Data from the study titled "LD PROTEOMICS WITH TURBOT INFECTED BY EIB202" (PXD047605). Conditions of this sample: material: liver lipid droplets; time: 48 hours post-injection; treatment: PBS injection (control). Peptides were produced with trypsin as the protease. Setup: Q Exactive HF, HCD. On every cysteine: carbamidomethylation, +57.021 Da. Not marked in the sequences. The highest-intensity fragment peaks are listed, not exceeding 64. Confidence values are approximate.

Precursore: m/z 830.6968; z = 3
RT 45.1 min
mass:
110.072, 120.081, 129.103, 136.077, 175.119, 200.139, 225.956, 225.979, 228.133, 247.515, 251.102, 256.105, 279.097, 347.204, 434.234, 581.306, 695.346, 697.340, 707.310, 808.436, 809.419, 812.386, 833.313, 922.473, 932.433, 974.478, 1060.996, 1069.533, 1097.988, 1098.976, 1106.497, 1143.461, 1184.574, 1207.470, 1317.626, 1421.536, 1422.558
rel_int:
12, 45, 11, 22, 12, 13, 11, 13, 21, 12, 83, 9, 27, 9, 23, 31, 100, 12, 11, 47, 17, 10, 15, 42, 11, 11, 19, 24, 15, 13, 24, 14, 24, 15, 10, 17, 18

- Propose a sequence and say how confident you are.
    DYSDEGTHTSNVDFNINFSTAR, confident

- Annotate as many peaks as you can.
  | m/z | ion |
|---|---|
| 175.119 | y1+ |
| 347.204 | y3+ |
| 434.234 | y4+ |
| 581.306 | y5+ |
| 695.346 | y6+ |
| 808.436 | y7+ |
| 922.473 | y8+ |
| 1069.533 | y9+ |
| 1184.574 | y10+ |
| 1106.497 | y20++ |
| 279.097 | b2+ |
| 1207.470 | b11+ |
| 1421.536 | b13+ |
| 932.433 | y17-NH3++ |
| 1097.988 | y20-NH3++ |
| 833.313 | b15-NH3++ |
| 251.102 | a2+ |
| 200.139 | int. NI-CO |
| 228.133 | int. NI |
| 110.072 | H immonium |
| 120.081 | F immonium |
| 136.077 | Y immonium |

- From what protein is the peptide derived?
  Vitellogenin domain-containing protein (apoba, A0A8D3CAT6), residues 2857 to 2878; the same sequence is also encoded elsewhere (other genes: 2).

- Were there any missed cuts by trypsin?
  Missed cleavages: none.

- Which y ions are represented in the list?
  y1, y3, y4, y5, y6, y7, y8, y9, y10 and y20.

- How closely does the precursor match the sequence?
  The expected m/z is 830.6983, making the error -1.8 ppm.